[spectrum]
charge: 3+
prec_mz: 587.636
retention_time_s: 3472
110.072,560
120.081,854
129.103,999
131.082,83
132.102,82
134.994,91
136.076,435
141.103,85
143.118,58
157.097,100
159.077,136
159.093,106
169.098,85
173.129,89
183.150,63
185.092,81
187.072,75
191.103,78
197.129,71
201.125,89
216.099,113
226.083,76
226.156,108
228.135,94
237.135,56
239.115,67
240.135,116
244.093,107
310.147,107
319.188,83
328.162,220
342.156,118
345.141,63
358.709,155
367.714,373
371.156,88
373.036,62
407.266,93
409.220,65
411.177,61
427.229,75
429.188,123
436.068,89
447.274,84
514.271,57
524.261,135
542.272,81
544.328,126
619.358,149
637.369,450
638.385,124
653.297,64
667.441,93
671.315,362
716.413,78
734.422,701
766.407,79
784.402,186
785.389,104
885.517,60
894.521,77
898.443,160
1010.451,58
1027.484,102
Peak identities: 110.07 -> imm(H); 120.08 -> imm(F); 173.13 -> int SI-CO; 191.10 -> y2; 201.13 -> int SI; 216.10 -> int NE-CO; 226.08 -> int NE-H2O; 228.14 -> int LN; 237.14 -> int VH; 239.12 -> int HT; 244.09 -> int NE; 310.15 -> y3-H2O; 319.19 -> y6++; 328.16 -> y3; 342.16 -> b3; 358.71 -> y7-H2O++; 367.71 -> y7++; 407.27 -> int PPLV; 409.22 -> y4-H2O; 411.18 -> b4-H2O; 427.23 -> y4; 429.19 -> b4; 447.27 -> int PLVH; 524.26 -> b5-H2O; 542.27 -> b5; 544.33 -> int PPLVH; 619.36 -> y6-H2O; 637.37 -> y6; 653.30 -> b6-H2O; 671.32 -> b6; 716.41 -> y7-H2O; 734.42 -> y7; 784.40 -> b7; 898.44 -> b8; 1010.45 -> b9-NH3; 1027.48 -> b9
Best match: GFHSIELNEPPLVHTA
ID confidence: confident
Other contenders: none
Theoretical neutral mass: 1759.8893 Da
Cleavages seen: 11 of 15
Taxon: Homo sapiens
Precursor neutral mass: 1759.886 Da

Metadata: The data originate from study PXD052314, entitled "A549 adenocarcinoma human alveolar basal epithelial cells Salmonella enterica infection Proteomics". The study's record names Escherichia coli and Homo sapiens. The study asks whether proteasome-derived peptides act as antimicrobial defense peptides and how proteasome composition changes during bacterial infection. A549 lung epithelial cells were infected with Salmonella enterica for 1 or 4 hours in triplicate and analysed by whole-cell shotgun proteomics, peptidomics of proteasome-derived peptides (MAPP) and proteasome pull-down proteomics. The sample: strain: A549; material: cells. Proteolytic digestion was not part of the sample preparation. Spectra were recorded on Orbitrap Exploris 480 using HCD fragmentation.